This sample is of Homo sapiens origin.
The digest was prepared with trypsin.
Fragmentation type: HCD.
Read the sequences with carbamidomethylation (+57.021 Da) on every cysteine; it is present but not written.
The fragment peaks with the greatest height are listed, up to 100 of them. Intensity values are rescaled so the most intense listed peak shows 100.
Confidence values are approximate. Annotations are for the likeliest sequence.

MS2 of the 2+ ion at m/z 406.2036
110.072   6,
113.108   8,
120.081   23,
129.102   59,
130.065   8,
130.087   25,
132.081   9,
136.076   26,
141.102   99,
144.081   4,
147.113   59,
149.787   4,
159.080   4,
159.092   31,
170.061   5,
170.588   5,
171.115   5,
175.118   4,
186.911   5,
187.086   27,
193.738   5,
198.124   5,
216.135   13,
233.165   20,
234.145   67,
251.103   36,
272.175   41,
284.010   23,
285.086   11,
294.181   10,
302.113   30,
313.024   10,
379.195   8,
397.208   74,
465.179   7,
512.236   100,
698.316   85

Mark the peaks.
y1 +K at 147.113; y2 +S at 234.145; y3 +Y at 397.208; y4 +D at 512.236; y5 +W at 698.316; y1-H2O at 129.102; y1-NH3 at 130.087; y2-H2O at 216.135; y3-H2O at 379.195; a2 at 272.175; internal YS at 251.103; internal WD at 302.113; internal WDY at 465.179; immonium Y at 136.076; immonium W at 159.092

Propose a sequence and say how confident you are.
LWDYSK
Confidence: confident

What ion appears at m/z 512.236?
Peak m/z 512.236 -> y4: the last 4 residues (DYSK), charge 1+.

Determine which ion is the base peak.
You are looking at y4 at m/z 512.236, which corresponds to the last 4 residues (DYSK), charge 1+.

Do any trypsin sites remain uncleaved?
It has none.

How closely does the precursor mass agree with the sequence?
Computed m/z 406.2029, giving +1.8 ppm error.